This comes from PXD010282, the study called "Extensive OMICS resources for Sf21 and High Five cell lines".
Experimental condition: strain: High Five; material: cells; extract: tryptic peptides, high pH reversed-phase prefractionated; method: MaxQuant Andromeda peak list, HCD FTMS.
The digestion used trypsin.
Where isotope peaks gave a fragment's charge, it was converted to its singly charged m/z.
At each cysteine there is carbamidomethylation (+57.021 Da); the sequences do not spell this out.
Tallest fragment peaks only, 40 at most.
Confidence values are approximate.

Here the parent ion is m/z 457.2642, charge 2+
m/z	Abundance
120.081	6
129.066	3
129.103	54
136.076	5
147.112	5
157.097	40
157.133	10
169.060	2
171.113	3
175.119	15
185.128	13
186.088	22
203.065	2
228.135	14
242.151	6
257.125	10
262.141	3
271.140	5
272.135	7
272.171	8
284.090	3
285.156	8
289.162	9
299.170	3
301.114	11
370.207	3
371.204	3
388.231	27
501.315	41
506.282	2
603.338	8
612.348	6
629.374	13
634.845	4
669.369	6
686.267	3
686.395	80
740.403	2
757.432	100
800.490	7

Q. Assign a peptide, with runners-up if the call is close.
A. [+43.0058]-LAGQIVNR 90%

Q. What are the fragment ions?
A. internal-AG = 129.066; a1 = 129.103; b1 = 157.097; y1 = 175.119; internal-GQ = 186.088; b2 = 228.135; internal-QI = 242.151; internal-AGQ = 257.125; y2-NH3 = 272.135; b3 = 285.156; y2 = 289.162; internal-GQI = 299.170; internal-AGQI = 370.207; y3-NH3 = 371.204; y3 = 388.231; y4 = 501.315; y5-NH3 = 612.348; y5 = 629.374; y6-NH3 = 669.369; y6 = 686.395; y7-NH3 = 740.403; y7 = 757.432